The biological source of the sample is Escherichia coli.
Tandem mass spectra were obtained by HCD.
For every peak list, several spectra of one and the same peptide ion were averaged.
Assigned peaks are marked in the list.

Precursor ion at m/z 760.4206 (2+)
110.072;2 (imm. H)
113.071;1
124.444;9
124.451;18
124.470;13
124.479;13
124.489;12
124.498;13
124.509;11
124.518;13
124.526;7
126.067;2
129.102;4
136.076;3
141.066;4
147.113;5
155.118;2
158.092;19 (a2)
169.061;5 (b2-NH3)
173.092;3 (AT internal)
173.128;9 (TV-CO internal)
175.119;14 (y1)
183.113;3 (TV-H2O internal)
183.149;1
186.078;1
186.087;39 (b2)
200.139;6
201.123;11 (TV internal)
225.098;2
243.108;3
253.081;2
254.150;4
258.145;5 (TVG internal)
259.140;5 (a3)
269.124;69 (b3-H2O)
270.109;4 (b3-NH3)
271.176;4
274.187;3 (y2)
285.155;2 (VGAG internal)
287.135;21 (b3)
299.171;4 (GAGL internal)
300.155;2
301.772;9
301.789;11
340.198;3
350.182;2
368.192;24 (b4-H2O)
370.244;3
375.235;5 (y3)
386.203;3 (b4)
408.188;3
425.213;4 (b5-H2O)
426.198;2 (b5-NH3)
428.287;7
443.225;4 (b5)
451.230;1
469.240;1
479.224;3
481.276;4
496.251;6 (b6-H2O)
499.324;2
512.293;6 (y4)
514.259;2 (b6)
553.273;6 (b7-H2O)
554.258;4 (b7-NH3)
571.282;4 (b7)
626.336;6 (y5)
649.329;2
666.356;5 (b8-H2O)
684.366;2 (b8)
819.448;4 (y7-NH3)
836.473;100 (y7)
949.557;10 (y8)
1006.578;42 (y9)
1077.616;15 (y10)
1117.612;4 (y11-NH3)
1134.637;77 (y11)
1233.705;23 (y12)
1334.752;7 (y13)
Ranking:
* NATVGAGLPINHTVR - 99%
Mods: none | Elemental formula: C65H110N22O20 | Calculated mass: 1518.8267 Da | Intensity explained: 74% | Cleavages seen: 12 of 14 | Protein match: Bifunctional aspartokinase/homoserine dehydrogenase 2 (metL, P00562) | Position in protein: 600-614 | Order taken from the database: N1-A2, P9-I10